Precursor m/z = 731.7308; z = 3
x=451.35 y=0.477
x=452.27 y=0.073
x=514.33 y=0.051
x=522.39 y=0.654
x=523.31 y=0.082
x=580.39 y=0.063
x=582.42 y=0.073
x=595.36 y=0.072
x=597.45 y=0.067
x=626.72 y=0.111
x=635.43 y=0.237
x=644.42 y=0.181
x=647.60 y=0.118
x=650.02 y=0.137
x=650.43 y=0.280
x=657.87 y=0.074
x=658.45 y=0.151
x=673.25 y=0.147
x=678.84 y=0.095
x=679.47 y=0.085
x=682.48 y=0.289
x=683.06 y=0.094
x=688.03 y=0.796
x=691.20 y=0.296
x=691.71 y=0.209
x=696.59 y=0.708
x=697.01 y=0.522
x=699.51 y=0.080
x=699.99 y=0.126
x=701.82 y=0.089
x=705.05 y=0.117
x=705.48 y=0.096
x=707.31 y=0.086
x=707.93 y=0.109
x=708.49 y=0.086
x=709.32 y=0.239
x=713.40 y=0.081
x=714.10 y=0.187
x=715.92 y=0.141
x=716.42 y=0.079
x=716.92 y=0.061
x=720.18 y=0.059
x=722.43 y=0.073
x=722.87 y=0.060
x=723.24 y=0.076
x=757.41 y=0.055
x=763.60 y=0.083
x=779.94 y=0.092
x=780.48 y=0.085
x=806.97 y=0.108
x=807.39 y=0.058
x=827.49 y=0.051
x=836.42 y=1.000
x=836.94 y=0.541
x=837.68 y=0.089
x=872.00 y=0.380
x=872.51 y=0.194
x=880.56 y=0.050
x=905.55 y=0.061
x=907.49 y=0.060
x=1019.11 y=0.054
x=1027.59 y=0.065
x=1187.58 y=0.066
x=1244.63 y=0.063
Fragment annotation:
y1 451.35
y2 522.39
y3 635.43
y4 763.60
b6 880.56
b7 1027.59
b7++ 514.33
b8 1187.58
b9 1244.63
b10++ 715.92
b11++ 779.94
b12++ 836.42
b13++ 872.00
b12-H2O++ 827.49
y1 13C 452.27
y2 13C 523.31
Best hit: [TMTpro]-YAGVANFC[Carbamidomethyl]GWQLAK[TMTpro]
Confidence in the match: 90%
Mods: a TMTpro tag on the N-terminus, carbamidomethylation on C8 and a TMTpro tag on K14
Share of listed intensity explained: 32%
Bond coverage: 8 of 13
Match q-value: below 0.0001
Source protein: L-fuco-beta-pyranose dehydrogenase (KY5_1503, A0A291Q473)
Position in protein: 145-158
Organism: Streptomyces formicae
Order not fixed by the main ion series: Y1-N6

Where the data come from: Taxonomy: Streptomyces formicae. Recorded for this sample: material: whole-cell biomass; medium: SFM agar; time: 5 days growth. Digested with trypsin. Instrument = Orbitrap Eclipse; fragmentation = CID. MS2 resolution: low (0.5 m/z tolerance).